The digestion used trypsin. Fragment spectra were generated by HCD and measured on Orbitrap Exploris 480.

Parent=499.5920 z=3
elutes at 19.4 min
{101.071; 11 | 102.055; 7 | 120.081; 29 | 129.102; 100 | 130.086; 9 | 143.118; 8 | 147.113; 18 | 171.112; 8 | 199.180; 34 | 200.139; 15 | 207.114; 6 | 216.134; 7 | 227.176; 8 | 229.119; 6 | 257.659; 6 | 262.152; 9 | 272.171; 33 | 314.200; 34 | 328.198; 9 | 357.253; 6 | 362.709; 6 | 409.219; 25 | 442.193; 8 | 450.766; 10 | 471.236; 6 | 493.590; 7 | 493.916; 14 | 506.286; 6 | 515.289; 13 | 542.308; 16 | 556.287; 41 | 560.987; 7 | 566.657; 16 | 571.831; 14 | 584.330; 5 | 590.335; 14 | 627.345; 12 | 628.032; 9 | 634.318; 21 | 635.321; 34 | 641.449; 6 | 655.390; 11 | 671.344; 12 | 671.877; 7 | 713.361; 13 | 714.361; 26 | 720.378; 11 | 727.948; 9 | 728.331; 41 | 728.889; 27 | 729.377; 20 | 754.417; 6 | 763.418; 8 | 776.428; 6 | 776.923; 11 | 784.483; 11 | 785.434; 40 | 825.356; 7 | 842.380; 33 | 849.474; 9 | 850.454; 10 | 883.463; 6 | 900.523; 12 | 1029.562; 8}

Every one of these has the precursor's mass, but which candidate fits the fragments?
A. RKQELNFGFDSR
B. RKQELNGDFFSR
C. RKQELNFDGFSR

B (RKQELNGDFFSR). Ion types: b and y; matched: 6 for A, 9 for B and 7 for C.

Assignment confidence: near certain
Annotated peaks:
  101.071 imm(Q)
  102.055 imm(E)
  120.081 imm(F)
  262.152 y2
  328.198 b5++
  409.219 y3
  471.236 b8++
  493.590 precursor-H2O+++
  493.916 precursor-NH3+++
  542.308 b4
  556.287 y4
  655.390 b5
  728.331 y6
  825.356 y7-NH3
  842.380 y7